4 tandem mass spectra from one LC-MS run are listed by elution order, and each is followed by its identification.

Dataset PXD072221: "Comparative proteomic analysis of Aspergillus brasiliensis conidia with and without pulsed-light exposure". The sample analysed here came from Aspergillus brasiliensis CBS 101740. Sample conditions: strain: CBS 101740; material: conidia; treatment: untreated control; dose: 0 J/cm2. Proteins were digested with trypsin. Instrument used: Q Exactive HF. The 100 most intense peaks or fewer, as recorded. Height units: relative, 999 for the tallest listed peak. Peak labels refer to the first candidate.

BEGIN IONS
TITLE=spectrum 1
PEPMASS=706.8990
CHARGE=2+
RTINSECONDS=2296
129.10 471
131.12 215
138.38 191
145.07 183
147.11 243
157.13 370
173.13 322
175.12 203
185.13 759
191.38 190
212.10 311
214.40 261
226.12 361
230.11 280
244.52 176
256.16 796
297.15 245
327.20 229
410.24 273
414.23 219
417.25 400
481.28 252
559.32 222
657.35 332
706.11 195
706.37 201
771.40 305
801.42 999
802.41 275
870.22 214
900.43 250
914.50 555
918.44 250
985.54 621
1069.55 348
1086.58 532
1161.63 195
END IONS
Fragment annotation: 801.42 y9; 256.16 b3; 185.13 b2; 985.54 y11; 914.50 y10; 1086.58 y12; 129.10 y1-H2O; 417.25 y4; 157.13 a2; 1069.55 y12-NH3; 410.24 b5-H2O; 481.28 b6-H2O; 147.11 y1; 327.20 b4; 559.32 y6
Call: LAAATALGNAAAGNVK 0.99
Formula: C60H105N19O20; Calculated monoisotopic mass: 1411.7783 Da; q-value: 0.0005; Protein: TATA-binding protein interacting (TIP20) domain-containing protein (ASPBRDRAFT_111874, A0A1L9V0S9); Order taken from the database: L1-A2, G8-A10, G13-V15

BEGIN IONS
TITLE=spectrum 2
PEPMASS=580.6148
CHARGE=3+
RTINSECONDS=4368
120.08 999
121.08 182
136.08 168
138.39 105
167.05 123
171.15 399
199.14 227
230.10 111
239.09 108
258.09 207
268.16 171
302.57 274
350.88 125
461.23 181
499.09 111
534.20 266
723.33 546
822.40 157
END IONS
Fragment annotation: 120.08 imm F; 723.33 y6; 171.15 a2; 534.20 internal-PC[+57.0215]FE; 199.14 b2; 258.09 internal-PC[+57.0215]; 121.08 imm F iso1; 461.23 y4; 268.16 b3-H2O; 822.40 y7; 230.10 internal-PC[+57.0215]-CO
Call: VVSVPC[+57.0215]FEVFDAQDK 0.90
Formula: C78H118N18O25S; Calculated monoisotopic mass: 1738.8236 Da; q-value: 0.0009; Protein: Transketolase (ASPBRDRAFT_194499, A0A1L9UPI5); Order taken from the database: S3-E8, F10-D11, A12-K15

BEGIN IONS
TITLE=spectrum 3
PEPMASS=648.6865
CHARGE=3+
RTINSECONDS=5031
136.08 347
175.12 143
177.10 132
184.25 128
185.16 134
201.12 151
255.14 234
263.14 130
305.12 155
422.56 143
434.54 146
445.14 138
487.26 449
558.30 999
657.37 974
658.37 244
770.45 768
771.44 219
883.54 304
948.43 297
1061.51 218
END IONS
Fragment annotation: 558.30 y5; 657.37 y6; 770.45 y7; 487.26 y4; 136.08 imm Y; 883.54 y8; 948.43 b9; 658.37 y6 iso1; 255.14 y2-NH3; 1061.51 b10; 175.12 y1; 263.14 b2
Call: VYGIEEADAILLVATNPR 0.90
Formula: C87H142N22O28; Calculated monoisotopic mass: 1943.0364 Da; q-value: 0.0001; Protein: NADH-ubiquinone oxidoreductase 78 kDa subunit, mitochondrial (ASPBRDRAFT_131030, A0A1L9UC52); Order taken from the database: V1-Y2, G3-A9, T15-P17

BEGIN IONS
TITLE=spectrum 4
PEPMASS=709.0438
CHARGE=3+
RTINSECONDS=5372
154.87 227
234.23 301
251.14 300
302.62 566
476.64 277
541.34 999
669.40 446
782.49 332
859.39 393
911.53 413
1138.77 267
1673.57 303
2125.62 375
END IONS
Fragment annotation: 541.34 y5; 669.40 y6; 911.53 y8; 859.39 b7; 782.49 y7
Call: VWEELSDILEEIQPGVLR 0.90
Formula: C96H153N23O31; Calculated monoisotopic mass: 2124.1103 Da; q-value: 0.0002; Protein: Uncharacterized protein (ASPBRDRAFT_44618, A0A1L9UFL2); Order taken from the database: V1-D7, I8-E10, P14-R18